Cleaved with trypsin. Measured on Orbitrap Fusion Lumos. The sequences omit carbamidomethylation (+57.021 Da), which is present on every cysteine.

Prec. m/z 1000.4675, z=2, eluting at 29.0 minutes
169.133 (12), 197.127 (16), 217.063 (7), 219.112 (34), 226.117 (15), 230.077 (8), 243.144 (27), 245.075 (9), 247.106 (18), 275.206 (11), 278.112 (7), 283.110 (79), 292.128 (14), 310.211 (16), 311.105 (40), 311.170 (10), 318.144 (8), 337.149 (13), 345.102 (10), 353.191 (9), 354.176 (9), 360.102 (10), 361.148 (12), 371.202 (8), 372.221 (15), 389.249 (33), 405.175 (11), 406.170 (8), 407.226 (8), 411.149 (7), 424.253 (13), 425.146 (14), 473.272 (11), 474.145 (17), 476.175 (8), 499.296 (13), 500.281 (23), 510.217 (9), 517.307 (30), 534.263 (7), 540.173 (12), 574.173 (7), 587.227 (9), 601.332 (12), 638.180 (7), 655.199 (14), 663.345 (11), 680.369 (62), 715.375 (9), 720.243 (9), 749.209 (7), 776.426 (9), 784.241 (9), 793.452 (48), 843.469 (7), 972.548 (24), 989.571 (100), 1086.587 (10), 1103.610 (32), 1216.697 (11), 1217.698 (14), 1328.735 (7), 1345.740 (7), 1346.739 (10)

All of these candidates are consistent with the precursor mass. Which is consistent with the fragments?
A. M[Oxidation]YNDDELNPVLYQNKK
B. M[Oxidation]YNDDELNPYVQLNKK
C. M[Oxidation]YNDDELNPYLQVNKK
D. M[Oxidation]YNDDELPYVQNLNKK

The answer is A.

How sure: secure
Interpreted peaks:
989.571,y8
283.110,a2
680.369,y5
793.452,y6
311.105,b2
389.249,y3
1103.610,y9
517.307,y4
243.144,internal-NK
972.548,y8-17
500.281,y4-17
247.106,b2-64
474.145,internal-NDDE
197.127,internal-PV
310.211,internal-PVL
372.221,y3-17
292.128,internal-YQ
1217.698,y10 iso1
655.199,b5
425.146,b3
499.296,y4-18
424.253,internal-LNPV
601.332,internal-PVLYQ
361.148,b3-64
540.173,b4
169.133,internal-PV-28
1216.697,y10
275.206,y2
663.345,y5-17
473.272,internal-PVLY
345.102,internal-NDD
1346.739,y11 iso1
1086.587,y9-17
360.102,internal-DDE
311.170,internal-NPV
245.075,internal-DE
715.375,internal-PVLYQN
784.241,b6
776.426,y6-17
720.243,b6-64
476.175,b4-64
230.077,internal-ND
406.170,internal-YQN
371.202,internal-QNK
1345.740,y11
278.112,internal-YN
534.263,internal-YQNK